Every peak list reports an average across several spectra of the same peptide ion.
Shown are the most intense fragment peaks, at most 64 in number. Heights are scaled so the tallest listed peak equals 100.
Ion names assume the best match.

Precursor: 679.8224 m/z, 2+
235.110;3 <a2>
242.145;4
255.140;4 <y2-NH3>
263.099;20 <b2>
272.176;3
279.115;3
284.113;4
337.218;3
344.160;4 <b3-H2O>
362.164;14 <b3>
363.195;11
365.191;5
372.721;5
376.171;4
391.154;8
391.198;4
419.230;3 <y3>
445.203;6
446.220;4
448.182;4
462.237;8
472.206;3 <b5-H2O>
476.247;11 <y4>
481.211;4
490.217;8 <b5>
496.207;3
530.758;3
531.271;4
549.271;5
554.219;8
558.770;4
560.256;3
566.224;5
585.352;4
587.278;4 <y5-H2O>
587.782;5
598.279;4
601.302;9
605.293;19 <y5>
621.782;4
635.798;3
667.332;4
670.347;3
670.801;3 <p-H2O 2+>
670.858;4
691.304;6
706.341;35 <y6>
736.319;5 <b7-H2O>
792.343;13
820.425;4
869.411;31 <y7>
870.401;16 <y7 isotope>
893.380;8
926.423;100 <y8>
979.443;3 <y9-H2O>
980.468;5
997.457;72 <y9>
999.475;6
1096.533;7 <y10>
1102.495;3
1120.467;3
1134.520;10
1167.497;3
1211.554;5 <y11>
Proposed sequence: FDVAGYTEGFPR
Match confidence: 99%
Modifications: none; Chemical formula: C63H87N15O19; Theoretical neutral mass: 1357.6303 Da; Bonds covered: 9 of 11; Stretches of unproven order: F10-R12

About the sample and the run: Sample: Zea mays. The spectra were recorded with CID fragmentation.